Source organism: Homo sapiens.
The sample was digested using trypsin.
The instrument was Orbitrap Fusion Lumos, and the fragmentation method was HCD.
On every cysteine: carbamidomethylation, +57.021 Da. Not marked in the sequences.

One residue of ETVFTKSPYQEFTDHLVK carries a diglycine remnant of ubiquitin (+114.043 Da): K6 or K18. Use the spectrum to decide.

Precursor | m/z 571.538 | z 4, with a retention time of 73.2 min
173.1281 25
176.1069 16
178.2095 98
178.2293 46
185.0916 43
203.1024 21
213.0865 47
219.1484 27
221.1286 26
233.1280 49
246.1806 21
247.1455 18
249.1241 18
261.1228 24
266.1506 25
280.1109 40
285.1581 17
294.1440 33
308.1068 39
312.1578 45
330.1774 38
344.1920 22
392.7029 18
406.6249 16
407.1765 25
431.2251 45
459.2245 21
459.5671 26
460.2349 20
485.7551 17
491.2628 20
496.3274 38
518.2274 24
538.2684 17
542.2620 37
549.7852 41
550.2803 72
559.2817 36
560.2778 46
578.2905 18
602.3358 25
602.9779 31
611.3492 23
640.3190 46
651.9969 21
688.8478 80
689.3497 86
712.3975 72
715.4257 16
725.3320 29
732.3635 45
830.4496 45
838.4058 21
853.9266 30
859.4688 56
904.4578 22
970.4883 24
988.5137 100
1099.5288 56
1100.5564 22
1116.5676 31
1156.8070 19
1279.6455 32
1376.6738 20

y11²⁺ at 688.8478, y6 at 712.3975 and y8 at 988.5137 will fit K6 but will not fit K18. Result: site K6, ETVFTK[GG]SPYQEFTDHLVK.

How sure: high
Peak labels: 988.5137 is y8 | 689.3497 is y11²⁺ M+1 | 688.8478 is y11²⁺ | 550.2803 is y9-NH3²⁺ | 712.3975 is y6 | 859.4688 is y7 | 1099.5288 is y9-NH3 | 233.1280 is int. PY-CO | 213.0865 is b2-H2O | 560.2778 is b5-H2O | 640.3190 is y10²⁺ | 431.2251 is int. TK[GG]S | 312.1578 is b3-H2O | 732.3635 is y12²⁺ | 185.0916 is int. SP | 549.7852 is y9-H2O²⁺ | 330.1774 is y8³⁺ | 496.3274 is y4 | 1279.6455 is y10 | 1116.5676 is y9 | 602.9779 is y14³⁺ | 219.1484 is int. VF-CO | 459.5671 is y11³⁺ | 221.1286 is int. FT-CO | 261.1228 is int. PY | 518.2274 is int. PYQE | 970.4883 is y8-H2O | 611.3492 is y5 | 344.1920 is int. TK[GG] | 203.1024 is a2 | 651.9969 is y15³⁺ | 246.1806 is y2 | 459.2245 is b4-H2O | 1376.6738 is y11 | 491.2628 is int. FTK[GG] | 578.2905 is b5 | 249.1241 is int. FT | 247.1455 is int. VF | 485.7551 is y8-H2O²⁺